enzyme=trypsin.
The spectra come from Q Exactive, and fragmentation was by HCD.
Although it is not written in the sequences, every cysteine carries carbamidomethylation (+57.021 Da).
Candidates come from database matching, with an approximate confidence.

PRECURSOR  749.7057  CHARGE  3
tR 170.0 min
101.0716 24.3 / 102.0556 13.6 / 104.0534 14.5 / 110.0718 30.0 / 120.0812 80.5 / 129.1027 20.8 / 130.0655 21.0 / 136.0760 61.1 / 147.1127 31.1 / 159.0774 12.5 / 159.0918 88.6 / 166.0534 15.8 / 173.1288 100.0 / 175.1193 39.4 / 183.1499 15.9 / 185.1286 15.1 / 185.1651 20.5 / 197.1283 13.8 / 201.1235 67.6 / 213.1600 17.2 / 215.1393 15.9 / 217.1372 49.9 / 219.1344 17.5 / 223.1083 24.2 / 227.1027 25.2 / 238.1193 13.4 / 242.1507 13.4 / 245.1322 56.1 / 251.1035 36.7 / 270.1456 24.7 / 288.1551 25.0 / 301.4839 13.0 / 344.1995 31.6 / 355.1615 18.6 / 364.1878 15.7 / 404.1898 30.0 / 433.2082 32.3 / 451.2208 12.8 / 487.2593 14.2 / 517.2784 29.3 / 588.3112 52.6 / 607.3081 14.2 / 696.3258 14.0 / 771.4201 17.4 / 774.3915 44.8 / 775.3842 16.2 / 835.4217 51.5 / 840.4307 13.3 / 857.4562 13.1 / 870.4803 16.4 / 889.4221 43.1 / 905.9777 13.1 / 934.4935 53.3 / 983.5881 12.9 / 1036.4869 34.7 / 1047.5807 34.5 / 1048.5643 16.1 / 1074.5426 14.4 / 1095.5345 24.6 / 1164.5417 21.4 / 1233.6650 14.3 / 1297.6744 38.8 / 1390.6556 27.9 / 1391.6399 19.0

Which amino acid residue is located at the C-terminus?
R = arginine.

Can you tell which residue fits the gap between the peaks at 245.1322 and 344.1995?
Gap: 99.0673 | Match: valine (V) | Residue mass: 99.0684

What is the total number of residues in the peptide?
19 residues in total.

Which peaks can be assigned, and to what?
m/z 101.07: Imm-Q
m/z 102.06: Imm-E
m/z 104.05: Imm-M
m/z 120.08: Imm-F
m/z 159.09: Imm-W
m/z 175.12: y1
m/z 217.14: a2
m/z 245.13: b2
m/z 344.20: b3
m/z 355.16: internal QPE
m/z 404.19: y3
m/z 517.28: y4
m/z 588.31: y5
m/z 774.39: y6
m/z 840.43: b8-NH3
m/z 857.46: b8
m/z 889.42: y7
m/z 1036.49: y8
m/z 1164.54: y9

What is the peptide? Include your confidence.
{"MLVLASNQPEQFDWAINDR": "fairly high, 90%"}